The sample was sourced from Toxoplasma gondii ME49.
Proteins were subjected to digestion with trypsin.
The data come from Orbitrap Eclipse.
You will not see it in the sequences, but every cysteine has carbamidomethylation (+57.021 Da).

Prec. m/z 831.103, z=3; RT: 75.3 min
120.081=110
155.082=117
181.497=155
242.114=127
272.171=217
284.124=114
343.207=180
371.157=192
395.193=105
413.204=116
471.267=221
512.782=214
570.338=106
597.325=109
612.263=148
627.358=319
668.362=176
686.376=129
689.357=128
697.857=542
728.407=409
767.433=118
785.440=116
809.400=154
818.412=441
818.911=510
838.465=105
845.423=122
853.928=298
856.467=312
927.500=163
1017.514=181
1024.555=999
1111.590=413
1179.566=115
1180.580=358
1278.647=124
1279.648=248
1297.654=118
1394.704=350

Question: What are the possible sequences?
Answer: ETLSLAAVAPGSPGESPAQTGVQAPR
ID confidence: 0.90

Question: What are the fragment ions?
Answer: 155.08 [internal PG]; 242.11 [internal PGS]; 272.17 [y2]; 284.12 [internal PGE]; 343.21 [y3]; 371.16 [internal SPGE]; 413.20 [b4-H2O]; 471.27 [y4]; 512.78 [y10^2]; 570.34 [y5]; 597.33 [b6-H2O]; 627.36 [y6]; 668.36 [b7-H2O]; 686.38 [b7]; 697.86 [y14^2]; 728.41 [y7]; 767.43 [b8-H2O]; 785.44 [b8]; 809.40 [y17-H2O^2]; 818.41 [y17^2]; 818.91 [y17^2 iso1]; 838.47 [b9-H2O]; 845.42 [y18-NH3^2]; 853.93 [y18^2]; 856.47 [b9]; 927.50 [y9]; 1024.56 [y10]; 1111.59 [y11]; 1279.65 [y13-H2O]; 1297.65 [y13]; 1394.70 [y14]

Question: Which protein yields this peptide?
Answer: Gas41, putative (TGME49_215730, A0A125YVF1), residues 304 to 329.

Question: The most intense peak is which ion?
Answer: The signal at m/z 1024.555 corresponds to y10, namely the last 10 residues (PAQTGVQAPR), charge 1+.

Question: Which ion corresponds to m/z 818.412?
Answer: At m/z 818.412: y17^2, corresponding to the last 17 residues (PGSPGESPAQTGVQAPR), charge 2+.

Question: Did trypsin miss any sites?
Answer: Zero.